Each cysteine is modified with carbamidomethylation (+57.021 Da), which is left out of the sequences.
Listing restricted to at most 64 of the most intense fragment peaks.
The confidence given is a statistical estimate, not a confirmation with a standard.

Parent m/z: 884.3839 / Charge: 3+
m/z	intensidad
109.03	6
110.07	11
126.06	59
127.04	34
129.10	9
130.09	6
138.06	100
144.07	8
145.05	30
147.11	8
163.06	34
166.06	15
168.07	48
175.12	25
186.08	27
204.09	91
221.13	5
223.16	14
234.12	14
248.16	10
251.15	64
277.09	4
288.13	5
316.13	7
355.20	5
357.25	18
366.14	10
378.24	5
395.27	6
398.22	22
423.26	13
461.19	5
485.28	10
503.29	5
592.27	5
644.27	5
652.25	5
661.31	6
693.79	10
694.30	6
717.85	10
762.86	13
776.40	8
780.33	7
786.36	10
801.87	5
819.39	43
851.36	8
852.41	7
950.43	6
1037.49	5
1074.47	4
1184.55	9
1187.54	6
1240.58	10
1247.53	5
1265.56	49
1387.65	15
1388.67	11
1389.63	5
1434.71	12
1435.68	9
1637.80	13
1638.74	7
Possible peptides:
  LHFCEVSSN[+1216.4229]ITK [90%]
PTMs: an N-glycan of composition HexNAc2Hex5 on N9
Chemical formula: C108H175N19O55S
Precursor error: +3.7 ppm
Share of listed intensity explained: 52%
Bond coverage: 7 of 11
Precursor neutral mass: 2650.130 Da
Order taken from the database: C4-V6, S7-N9
Matched peaks: 110.07 -> imm H, 129.10 -> y1-H2O, 130.09 -> y1-NH3, 138.06 -> oxonium HexNAc fragment, 144.07 -> oxonium HexNAc fragment, 147.11 -> y1, 168.07 -> oxonium HexNAc-2H2O, 186.08 -> oxonium HexNAc-H2O, 204.09 -> oxonium HexNAc, 223.16 -> a2, 248.16 -> y2, 251.15 -> b2, 366.14 -> oxonium HexHexNAc, 398.22 -> b3, 661.31 -> y11 2+, 717.85 -> Y0 2+, 786.36 -> b6, 819.39 -> Y1 2+, 1037.49 -> y9, 1074.47 -> b9, 1184.55 -> y10, 1187.54 -> b10, 1434.71 -> Y0, 1637.80 -> Y1

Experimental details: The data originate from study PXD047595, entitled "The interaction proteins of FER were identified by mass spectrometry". Sample origin: Arabidopsis thaliana. Immunoprecipitation-mass spectrometry was used to identify proteins interacting with the receptor-like kinase FERONIA in Arabidopsis, using FER-GFP transgenic plants. A control pull-down was compared with FER-GFP pull-downs at 0 h and 6 h. Recorded for this sample: genotype: FER-GFP transgenic; treatment: FER-GFP pull-down. The protein sample was treated with trypsin for digestion. MS2 spectra: HCD, acquired on Q Exactive Plus.